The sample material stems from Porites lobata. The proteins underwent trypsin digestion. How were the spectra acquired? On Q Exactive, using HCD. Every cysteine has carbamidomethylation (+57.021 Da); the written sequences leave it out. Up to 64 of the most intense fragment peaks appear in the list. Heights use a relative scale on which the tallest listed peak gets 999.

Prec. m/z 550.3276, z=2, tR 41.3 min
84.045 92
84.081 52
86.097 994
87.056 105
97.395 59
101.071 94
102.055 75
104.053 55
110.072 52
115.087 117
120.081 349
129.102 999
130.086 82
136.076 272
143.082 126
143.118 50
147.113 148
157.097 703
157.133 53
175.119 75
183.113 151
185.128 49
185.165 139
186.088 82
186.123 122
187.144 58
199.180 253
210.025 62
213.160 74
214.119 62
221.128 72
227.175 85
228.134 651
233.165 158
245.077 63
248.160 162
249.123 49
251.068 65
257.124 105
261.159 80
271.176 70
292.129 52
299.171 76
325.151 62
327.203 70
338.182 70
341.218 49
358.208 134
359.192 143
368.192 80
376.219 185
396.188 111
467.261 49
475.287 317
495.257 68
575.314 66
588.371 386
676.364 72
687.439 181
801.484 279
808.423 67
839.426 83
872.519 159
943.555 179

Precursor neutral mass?
Mass (neutral) 1098.641 Da, computed as (m/z − 1.00728) × 2.

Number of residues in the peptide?
11 residues long.

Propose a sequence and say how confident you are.
GVAANVLVQTK 0.99

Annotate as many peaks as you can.
147.11 [y1 +K]; 248.16 [y2 +T]; 376.22 [y3 +Q]; 475.29 [y4 +V]; 588.37 [y5 +L]; 687.44 [y6 +V]; 801.48 [y7 +N]; 872.52 [y8 +A]; 943.56 [y9 +A]; 157.10 [b2 +GV]; 228.13 [b3 +A]; 299.17 [b4 +A]; 130.09 [y1-NH3]; 358.21 [y3-H2O]; 359.19 [y3-NH3]; 396.19 [b5-NH3]; 495.26 [b6-NH3]; 129.10 [a2]; 271.18 [a4]; 115.09 [internal-AA-CO]; 143.08 [internal-AA]; 185.17 [internal-VL-CO]; 186.09 [internal-AN]; 186.12 [internal-NV-CO]; 213.16 [internal-VL]; 214.12 [internal-NV]; 257.12 [internal-AAN]; 327.20 [internal-NVL]; 341.22 [internal-LVQ]; 84.05 [immonium Q-NH3]; 84.08 [immonium K-NH3]; 86.10 [immonium L/I]; 87.06 [immonium N]; 101.07 [immonium Q]

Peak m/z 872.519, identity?
mz=872.519; ion=y8; description=the last 8 residues (ANVLVQTK), charge 1+

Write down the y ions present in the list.
y1, y2, y3, y4, y5, y6, y7, y8 and y9.